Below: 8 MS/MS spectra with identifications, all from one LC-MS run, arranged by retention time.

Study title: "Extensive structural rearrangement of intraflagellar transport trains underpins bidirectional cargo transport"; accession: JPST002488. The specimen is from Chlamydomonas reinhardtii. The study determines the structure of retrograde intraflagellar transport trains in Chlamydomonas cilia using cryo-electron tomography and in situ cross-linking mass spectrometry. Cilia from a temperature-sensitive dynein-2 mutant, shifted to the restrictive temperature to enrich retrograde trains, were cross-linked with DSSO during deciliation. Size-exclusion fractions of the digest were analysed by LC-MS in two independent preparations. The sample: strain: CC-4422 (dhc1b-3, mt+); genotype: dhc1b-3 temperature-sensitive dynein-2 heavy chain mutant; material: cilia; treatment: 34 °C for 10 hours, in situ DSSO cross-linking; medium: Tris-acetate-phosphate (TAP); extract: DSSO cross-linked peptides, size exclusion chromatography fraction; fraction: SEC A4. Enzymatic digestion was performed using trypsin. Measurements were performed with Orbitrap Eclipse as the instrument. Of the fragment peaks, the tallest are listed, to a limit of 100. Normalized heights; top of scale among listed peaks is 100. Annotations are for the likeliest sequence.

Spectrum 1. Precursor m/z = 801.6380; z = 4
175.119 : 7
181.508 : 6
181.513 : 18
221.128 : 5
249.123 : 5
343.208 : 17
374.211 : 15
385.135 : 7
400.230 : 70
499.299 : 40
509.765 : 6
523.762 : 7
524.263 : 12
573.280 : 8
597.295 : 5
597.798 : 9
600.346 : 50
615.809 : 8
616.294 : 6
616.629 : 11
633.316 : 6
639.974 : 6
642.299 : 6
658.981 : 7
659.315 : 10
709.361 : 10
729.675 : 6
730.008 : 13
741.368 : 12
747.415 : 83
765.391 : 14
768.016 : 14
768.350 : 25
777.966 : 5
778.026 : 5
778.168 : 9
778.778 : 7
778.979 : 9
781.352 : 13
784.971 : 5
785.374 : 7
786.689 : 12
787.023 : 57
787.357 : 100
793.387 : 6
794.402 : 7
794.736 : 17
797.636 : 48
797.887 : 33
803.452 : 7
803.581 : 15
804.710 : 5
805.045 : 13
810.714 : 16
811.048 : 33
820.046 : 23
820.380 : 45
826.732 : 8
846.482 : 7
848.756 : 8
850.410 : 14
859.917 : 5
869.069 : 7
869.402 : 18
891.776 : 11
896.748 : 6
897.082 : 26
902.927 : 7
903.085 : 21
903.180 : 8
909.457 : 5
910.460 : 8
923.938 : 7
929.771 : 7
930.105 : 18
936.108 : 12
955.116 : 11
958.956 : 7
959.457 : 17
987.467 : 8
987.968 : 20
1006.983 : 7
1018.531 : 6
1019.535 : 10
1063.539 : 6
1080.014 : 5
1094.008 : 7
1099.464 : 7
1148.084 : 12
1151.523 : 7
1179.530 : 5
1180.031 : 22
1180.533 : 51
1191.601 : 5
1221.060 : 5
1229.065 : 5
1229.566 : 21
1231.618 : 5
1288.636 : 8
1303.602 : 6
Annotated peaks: 175.12 (y1 +R); 343.21 (y3 +PA); 400.23 (y4 +G); 499.30 (y5 +V); 600.35 (y6 +T); 747.42 (y7 +F); 374.21 (y7 2+); 846.48 (y8 +V); 1018.53 (y10 +DG); 509.77 (y10 2+); 615.81 (y12 2+ +PD); 642.30 (b6); 741.37 (b7 +V); 909.46 (b9 +PA); 523.76 (b10 2+ +H); 597.30 (b11 2+ +F); 958.96 (b18 2+); 987.47 (b19 2+ +G); 1179.53 (b23 2+); 786.69 (b23 3+); 1229.07 (b24 2+ +V); 850.41 (b16-NH3 2+); 385.14 (internal-GPDD); 524.26 (internal-PAHFA)
Assignment: FGNHSVVPAHFAVTHDEAGPDDGVFTVGPAR
Confidence in the match: near certain, 99%
Alternative assignments: nothing close
Modifications: none | Calculated monoisotopic mass: 3202.5221 Da | Bond coverage: 15 of 30 | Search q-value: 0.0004 | Observed mass: 3202.523 Da

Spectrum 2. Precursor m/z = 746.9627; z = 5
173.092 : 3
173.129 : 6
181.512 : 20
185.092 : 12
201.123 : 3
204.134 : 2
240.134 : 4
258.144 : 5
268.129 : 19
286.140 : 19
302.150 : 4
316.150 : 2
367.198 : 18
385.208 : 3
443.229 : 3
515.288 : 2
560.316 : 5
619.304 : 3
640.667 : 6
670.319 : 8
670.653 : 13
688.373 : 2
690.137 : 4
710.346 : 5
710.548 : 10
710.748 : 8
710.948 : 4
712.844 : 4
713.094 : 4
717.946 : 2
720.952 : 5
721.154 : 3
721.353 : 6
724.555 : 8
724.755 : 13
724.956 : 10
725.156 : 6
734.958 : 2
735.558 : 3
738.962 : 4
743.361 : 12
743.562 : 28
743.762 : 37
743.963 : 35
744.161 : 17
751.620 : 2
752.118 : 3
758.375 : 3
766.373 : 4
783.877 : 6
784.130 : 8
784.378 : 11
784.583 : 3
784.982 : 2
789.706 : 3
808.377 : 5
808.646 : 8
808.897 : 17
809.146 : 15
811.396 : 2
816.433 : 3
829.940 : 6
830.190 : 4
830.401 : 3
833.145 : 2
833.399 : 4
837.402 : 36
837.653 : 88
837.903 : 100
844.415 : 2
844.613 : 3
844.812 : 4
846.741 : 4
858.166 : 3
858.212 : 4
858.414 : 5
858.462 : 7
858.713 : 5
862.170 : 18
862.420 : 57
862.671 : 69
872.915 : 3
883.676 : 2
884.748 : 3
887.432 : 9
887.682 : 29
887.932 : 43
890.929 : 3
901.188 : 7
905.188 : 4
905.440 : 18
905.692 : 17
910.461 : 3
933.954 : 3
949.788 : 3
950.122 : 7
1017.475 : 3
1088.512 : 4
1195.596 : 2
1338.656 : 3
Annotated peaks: 204.13 (y2 +GK); 619.30 (y6); 766.37 (y7 +F); 1017.48 (y10 +GGH); 1088.51 (y11 +A); 670.32 (y18 3+); 808.38 (y22 3+); 949.79 (y26 3+); 185.09 (b2 +(+42.01)-AA); 286.14 (b3 +T); 385.21 (b4 +V); 1195.60 (b11); 905.44 (b24 3+); 443.23 (y4-H2O); 268.13 (b3-H2O); 367.20 (b4-H2O); 258.14 (a3); 743.36 (precursor-H2O 5+); 743.56 (precursor-NH3 5+); 670.65 (y18 3+ isotope); 743.76 (precursor-NH3 5+ isotope); 743.96 (precursor-NH3 5+ 2nd isotope); 744.16 (precursor-NH3 5+ 3rd isotope); 950.12 (y26 3+ isotope)
Assignment: (+42.01)-AATVDVERPVDIGELDLRPC(+57.02)EHQAGGHFASEQGK
Confidence in the match: very likely, 90%
Alternative assignments: nothing close
Modifications: acetylation on the N-terminus and carbamidomethylation on C20 | Calculated monoisotopic mass: 3729.7805 Da | Bond coverage: 12 of 33 | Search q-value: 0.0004 | Protein match: Inositol polyphosphate multikinase (CHLRE_12g555450v5, A8IYR0) | Observed mass: 3729.777 Da

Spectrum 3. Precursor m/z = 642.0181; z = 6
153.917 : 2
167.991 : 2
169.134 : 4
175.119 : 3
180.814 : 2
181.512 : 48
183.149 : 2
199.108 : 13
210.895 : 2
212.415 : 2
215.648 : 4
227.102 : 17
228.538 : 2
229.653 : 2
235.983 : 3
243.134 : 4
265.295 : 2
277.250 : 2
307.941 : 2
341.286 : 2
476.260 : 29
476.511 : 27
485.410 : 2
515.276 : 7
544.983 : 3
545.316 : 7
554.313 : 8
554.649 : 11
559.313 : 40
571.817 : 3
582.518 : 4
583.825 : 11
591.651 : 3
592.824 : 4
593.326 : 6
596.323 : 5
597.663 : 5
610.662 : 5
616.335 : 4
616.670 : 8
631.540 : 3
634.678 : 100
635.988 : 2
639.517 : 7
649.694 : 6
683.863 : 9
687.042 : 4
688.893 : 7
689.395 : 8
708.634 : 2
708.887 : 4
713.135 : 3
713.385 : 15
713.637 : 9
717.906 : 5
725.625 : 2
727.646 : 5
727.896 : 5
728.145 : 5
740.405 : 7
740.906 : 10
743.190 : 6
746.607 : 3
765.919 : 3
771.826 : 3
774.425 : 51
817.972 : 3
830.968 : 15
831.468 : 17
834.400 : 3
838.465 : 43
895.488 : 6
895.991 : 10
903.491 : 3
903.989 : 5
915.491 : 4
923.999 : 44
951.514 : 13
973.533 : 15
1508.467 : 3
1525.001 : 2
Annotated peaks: 175.12 (y1 +R); 215.65 (y3 2+ +VR); 545.32 (y4 +D); 515.28 (y9 2+); 571.82 (y10 2+ +L); 683.86 (y12 2+ +SH); 740.41 (y13 2+ +I); 838.47 (y15 2+ +PV); 559.31 (y15 3+); 951.51 (y17 2+ +PE); 634.68 (y17 3+); 583.83 (b11 2+); 688.89 (b13 2+ +PL); 774.43 (b15 2+ +GN); 830.97 (b16 2+ +I); 554.31 (b16 3+); 895.49 (b17 2+ +E); 924.00 (b18 2+ +G); 616.34 (b18 3+); 973.53 (b19 2+ +V); 708.89 (b14-NH3 2+); 765.92 (b15-NH3 2+); 915.49 (b18-NH3 2+); 199.11 (internal-PE-CO); 227.10 (internal-PE); 243.13 (internal-IE); 554.65 (b16 3+ isotope); 616.67 (b18 3+ isotope); 689.40 (b13 2+ isotope); 740.91 (y13 2+ isotope); 831.47 (b16 2+ isotope); 895.99 (b17 2+ isotope)
Assignment: KGFQGPGRPLQPLGNIEGVPEPVISHLGALQDDVRR
Confidence in the match: very likely, 90%
Alternative assignments: nothing close
Modifications: none | Calculated monoisotopic mass: 3846.0653 Da | Bond coverage: 15 of 35 | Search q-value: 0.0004 | Protein match: Uncharacterized protein (CHLRE_09g395769v5, A0A2K3DEL0) | Observed mass: 3846.065 Da

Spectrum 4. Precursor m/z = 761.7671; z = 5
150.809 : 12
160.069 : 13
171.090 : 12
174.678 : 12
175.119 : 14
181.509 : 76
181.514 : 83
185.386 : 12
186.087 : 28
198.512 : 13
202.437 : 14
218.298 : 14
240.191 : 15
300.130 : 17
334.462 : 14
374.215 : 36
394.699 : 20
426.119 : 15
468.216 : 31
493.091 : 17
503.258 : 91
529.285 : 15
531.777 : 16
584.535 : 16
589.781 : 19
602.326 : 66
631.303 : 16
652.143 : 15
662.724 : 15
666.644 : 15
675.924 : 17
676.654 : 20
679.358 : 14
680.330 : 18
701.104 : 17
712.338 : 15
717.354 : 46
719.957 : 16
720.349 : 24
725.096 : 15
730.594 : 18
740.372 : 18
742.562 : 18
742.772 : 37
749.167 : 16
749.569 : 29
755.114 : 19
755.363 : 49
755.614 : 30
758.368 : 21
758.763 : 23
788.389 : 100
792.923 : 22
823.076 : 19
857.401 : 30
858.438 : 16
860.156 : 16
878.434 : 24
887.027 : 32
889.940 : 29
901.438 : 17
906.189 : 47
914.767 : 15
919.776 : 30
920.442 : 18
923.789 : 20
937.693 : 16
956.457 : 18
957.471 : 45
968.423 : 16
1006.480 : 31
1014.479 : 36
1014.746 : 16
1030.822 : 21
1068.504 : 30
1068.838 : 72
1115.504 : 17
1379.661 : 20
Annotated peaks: 175.12 (y1 +R); 374.22 (y3 +AQ); 503.26 (y4 +E); 602.33 (y5 +V); 717.35 (y6 +D); 788.39 (y7 +A); 394.70 (y7 2+); 468.22 (y8 2+ +M(+15.99)); 720.35 (y12 2+); 889.94 (y15 2+ +PNK); 186.09 (b2 +AN); 300.13 (b3 +N); 919.78 (b23 3+); 957.47 (b24 3+ +L); 1006.48 (b25 3+ +M(+15.99)); 1068.50 (b27 3+ +AD); 758.37 (precursor-NH3 5+); 1068.84 (b27 3+ isotope)
Assignment: ANNLEDVDEQRHYIESLPNKVYELM(+15.99)ADVEAQR
Confidence in the match: very likely, 90%
Alternative assignments: nothing close
Modifications: oxidation on M25 | Calculated monoisotopic mass: 3803.8061 Da | Bond coverage: 12 of 31 | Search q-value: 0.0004 | Protein match: Uncharacterized protein (CHLRE_09g392282v5, A0A2K3DE97) | Observed mass: 3803.799 Da

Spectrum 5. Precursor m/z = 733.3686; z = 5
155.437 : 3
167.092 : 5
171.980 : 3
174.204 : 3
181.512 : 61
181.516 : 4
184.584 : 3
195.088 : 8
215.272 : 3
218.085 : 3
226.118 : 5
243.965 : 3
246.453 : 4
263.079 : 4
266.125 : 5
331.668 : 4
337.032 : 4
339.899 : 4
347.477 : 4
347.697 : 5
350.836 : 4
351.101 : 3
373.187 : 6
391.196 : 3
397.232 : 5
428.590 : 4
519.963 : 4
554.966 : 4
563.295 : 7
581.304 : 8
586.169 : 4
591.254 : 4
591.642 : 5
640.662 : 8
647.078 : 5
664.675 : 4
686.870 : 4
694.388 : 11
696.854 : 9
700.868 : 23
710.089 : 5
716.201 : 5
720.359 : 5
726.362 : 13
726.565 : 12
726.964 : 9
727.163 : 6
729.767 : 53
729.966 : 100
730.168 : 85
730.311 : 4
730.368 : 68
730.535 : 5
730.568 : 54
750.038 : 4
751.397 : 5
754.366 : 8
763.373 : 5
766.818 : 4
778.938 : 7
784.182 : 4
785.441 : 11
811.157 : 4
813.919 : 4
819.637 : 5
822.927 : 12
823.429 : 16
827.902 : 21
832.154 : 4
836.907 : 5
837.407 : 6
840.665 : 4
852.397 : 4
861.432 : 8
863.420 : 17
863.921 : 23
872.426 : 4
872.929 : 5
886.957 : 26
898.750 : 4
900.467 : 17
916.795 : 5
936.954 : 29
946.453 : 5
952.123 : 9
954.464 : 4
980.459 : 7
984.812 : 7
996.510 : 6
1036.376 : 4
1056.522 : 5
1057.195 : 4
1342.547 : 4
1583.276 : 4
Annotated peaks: 763.37 (y13 2+); 836.91 (y14 2+ +F); 872.43 (y15 2+ +A); 195.09 (b2 +GH); 266.13 (b3 +A); 581.30 (b6 +TLT); 694.39 (b7 +L); 347.70 (b7 2+); 397.23 (b8 2+ +V); 700.87 (b13 2+); 822.93 (b15 2+ +PF); 886.96 (b16 2+ +Q); 591.64 (b16 3+); 640.66 (b17 3+ +F); 861.43 (b23 3+); 785.44 (y7-H2O); 900.47 (y8-H2O); 696.85 (y12-H2O 2+); 754.37 (y13-H2O 2+); 827.90 (y14-H2O 2+); 863.42 (y15-H2O 2+); 863.92 (y15-NH3 2+); 936.95 (y16-H2O 2+); 1583.28 (y27-H2O 2+); 563.30 (b6-H2O); 813.92 (b15-H2O 2+); 167.09 (a2); 729.77 (precursor-H2O 5+); 729.97 (precursor-NH3 5+); 373.19 (internal-PFQ); 391.20 (internal-FDK); 730.17 (precursor-NH3 5+ isotope); 730.37 (precursor-NH3 5+ 2nd isotope); 730.57 (precursor-NH3 5+ 3rd isotope); 823.43 (b15 2+ isotope); 837.41 (y14 2+ isotope); 872.93 (y15 2+ isotope)
Assignment: GHATLTLVNNEHLPFQFAFDKNSYDATEELIK
Confidence in the match: very likely, 90%
Alternative assignments: nothing close
Modifications: none | Calculated monoisotopic mass: 3661.8053 Da | Bond coverage: 12 of 31 | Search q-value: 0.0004 | Protein match: Uncharacterized protein (CHLRE_01g025400v5, A0A2K3E6E5) | Observed mass: 3661.807 Da

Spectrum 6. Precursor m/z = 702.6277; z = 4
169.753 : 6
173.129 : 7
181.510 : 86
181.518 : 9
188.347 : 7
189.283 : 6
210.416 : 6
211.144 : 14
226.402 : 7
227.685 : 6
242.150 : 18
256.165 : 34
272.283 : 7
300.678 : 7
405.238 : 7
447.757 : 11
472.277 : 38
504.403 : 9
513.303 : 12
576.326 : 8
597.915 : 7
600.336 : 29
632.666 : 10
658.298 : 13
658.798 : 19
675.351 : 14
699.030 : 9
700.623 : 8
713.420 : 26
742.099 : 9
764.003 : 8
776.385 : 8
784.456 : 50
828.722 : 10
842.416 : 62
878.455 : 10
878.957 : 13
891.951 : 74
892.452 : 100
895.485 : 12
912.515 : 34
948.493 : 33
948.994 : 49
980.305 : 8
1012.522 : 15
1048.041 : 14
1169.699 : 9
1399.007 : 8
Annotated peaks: 472.28 (y4); 600.34 (y5 +Q); 713.42 (y6 +I); 784.46 (y7 +A); 912.52 (y8 +Q); 513.30 (y9 2+ +L); 256.17 (b3 +AAL); 842.42 (b15 2+); 891.95 (b16 2+ +V); 948.49 (b17 2+ +L); 632.67 (b17 3+); 1012.52 (b18 2+ +Q); 675.35 (b18 3+); 1048.04 (b19 2+ +A); 699.03 (b19 3+); 895.49 (y8-NH3); 447.76 (y8-H2O 2+); 776.39 (b14-NH3 2+); 211.14 (internal-LP); 242.15 (internal-LQ); 892.45 (b16 2+ isotope); 948.99 (b17 2+ isotope)
Assignment: AALLPLQHDLHNMNDVLQAIQPEVK
Confidence in the match: very likely, 90%
Alternative assignments: nothing close
Modifications: none | Calculated monoisotopic mass: 2806.4800 Da | Bond coverage: 8 of 24 | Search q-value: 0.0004 | Protein match: PH domain-containing protein (CHLRE_03g170650v5, A0A2K3DX17) | Observed mass: 2806.482 Da

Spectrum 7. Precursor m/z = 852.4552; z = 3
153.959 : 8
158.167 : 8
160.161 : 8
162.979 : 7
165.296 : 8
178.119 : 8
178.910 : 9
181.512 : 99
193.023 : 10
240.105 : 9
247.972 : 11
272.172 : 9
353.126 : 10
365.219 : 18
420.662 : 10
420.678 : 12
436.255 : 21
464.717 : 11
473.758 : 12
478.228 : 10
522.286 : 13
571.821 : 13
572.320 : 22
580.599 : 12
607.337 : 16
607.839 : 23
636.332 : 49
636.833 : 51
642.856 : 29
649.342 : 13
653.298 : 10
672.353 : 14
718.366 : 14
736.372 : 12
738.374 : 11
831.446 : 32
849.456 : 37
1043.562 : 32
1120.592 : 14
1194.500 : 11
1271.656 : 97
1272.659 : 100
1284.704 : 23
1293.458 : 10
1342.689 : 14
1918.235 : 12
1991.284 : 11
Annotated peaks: 1271.66 (y12); 636.33 (y12 2+); 1342.69 (y13 +A); 649.34 (b8); 736.37 (b9 +S); 849.46 (b10 +L); 473.76 (b11 2+ +P); 1043.56 (b12 +P); 522.29 (b12 2+); 571.82 (b13 2+ +V); 607.34 (b14 2+ +A); 1284.70 (b15 +A); 642.86 (b15 2+); 718.37 (b9-H2O); 831.45 (b10-H2O); 365.22 (internal-PPVA); 436.26 (internal-PPVAA); 607.84 (b14 2+ isotope); 636.83 (y12 2+ isotope); 1272.66 (y12 isotope)
Assignment: ALAHGAGASLPPVAAPMGGWELLAAAR
Confidence in the match: very likely, 90%
Alternative assignments: nothing close
Modifications: none | Calculated monoisotopic mass: 2554.3478 Da | Bond coverage: 8 of 26 | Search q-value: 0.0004 | Protein match: Dynein heavy chain (CHLRE_01g021950v5, A0A2K3E6A9) | Observed mass: 2554.344 Da

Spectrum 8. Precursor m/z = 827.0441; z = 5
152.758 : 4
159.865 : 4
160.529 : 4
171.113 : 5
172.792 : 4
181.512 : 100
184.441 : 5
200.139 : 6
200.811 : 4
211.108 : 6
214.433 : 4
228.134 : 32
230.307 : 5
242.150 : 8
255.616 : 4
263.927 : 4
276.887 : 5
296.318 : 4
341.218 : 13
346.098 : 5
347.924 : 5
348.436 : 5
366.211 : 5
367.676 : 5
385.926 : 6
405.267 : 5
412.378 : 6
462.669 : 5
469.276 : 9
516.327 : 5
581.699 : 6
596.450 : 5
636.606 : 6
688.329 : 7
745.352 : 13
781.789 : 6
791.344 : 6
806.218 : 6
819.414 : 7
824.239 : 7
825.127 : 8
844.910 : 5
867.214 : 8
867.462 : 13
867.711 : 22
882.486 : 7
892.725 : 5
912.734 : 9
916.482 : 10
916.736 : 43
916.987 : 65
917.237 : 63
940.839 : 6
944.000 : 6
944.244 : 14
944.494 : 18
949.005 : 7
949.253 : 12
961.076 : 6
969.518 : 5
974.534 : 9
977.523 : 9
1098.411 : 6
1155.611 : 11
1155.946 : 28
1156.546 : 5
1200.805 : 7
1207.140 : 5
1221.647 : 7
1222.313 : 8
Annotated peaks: 688.33 (y6); 745.35 (y7 +G); 882.49 (y16 2+); 1207.14 (y21 2+); 1155.61 (y30 3+); 1221.65 (y32 3+ +PT); 228.13 (b2 +LN); 341.22 (b3 +L); 469.28 (b4 +Q); 977.52 (b25 3+); 211.11 (b2-NH3); 200.14 (a2); 1155.95 (y30 3+ isotope)
Assignment: LNLQPTPTFLEKAHQLYEMILVRHGLMLVGYSYGAK
Confidence in the match: very likely, 90%
Alternative assignments: nothing close
Modifications: none | Calculated monoisotopic mass: 4130.1849 Da | Bond coverage: 9 of 35 | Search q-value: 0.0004 | Protein match: Dynein axonemal heavy chain 7 (CHLRE_05g244250v5, A0A2K3DSC5) | Observed mass: 4130.184 Da